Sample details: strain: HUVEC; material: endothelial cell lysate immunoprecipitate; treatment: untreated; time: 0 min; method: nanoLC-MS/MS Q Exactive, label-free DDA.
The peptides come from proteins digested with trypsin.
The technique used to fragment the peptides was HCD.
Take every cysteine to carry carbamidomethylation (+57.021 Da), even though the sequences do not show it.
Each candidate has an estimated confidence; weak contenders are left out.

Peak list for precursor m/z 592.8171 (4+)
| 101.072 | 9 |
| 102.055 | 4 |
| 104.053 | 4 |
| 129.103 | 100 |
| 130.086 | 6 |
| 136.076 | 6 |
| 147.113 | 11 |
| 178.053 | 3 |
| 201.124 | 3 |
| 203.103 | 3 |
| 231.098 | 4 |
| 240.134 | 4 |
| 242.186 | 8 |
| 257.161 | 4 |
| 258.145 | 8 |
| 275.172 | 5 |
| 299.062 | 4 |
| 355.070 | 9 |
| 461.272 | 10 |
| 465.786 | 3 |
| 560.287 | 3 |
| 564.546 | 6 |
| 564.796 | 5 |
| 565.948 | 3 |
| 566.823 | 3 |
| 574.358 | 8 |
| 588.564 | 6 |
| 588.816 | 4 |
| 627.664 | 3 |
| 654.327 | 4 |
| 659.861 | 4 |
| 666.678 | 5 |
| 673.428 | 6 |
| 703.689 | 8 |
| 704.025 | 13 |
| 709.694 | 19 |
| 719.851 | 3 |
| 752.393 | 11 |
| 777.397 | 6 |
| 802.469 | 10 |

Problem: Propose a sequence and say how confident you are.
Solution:
  LKETQSKYEEAMKEVLSVQK | high, 99%

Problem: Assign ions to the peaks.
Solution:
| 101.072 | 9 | imm Q
| 102.055 | 4 | imm E
| 104.053 | 4 | imm M
| 129.103 | 100 | y1-H2O
| 130.086 | 6 | y1-NH3
| 136.076 | 6 | imm Y
| 147.113 | 11 | y1
| 178.053 | 3 | none
| 201.124 | 3 | int. LS
| 203.103 | 3 | int. ET-CO
| 231.098 | 4 | int. ET
| 240.134 | 4 | none
| 242.186 | 8 | b2
| 257.161 | 4 | y2-H2O
| 258.145 | 8 | y2-NH3
| 275.172 | 5 | y2
| 299.062 | 4 | none
| 355.070 | 9 | none
| 461.272 | 10 | y4
| 465.786 | 3 | y8^2
| 560.287 | 3 | none
| 564.546 | 6 | y19^4
| 564.796 | 5 | y19^4 isotope
| 565.948 | 3 | b14^3
| 566.823 | 3 | y10^2
| 574.358 | 8 | y5
| 588.564 | 6 | precursor-NH3^4
| 588.816 | 4 | precursor-NH3^4 isotope
| 627.664 | 3 | none
| 654.327 | 4 | b11^2
| 659.861 | 4 | none
| 666.678 | 5 | y17^3
| 673.428 | 6 | y6
| 703.689 | 8 | none
| 704.025 | 13 | none
| 709.694 | 19 | y18^3
| 719.851 | 3 | b12^2
| 752.393 | 11 | y19^3
| 777.397 | 6 | y13^2
| 802.469 | 10 | y7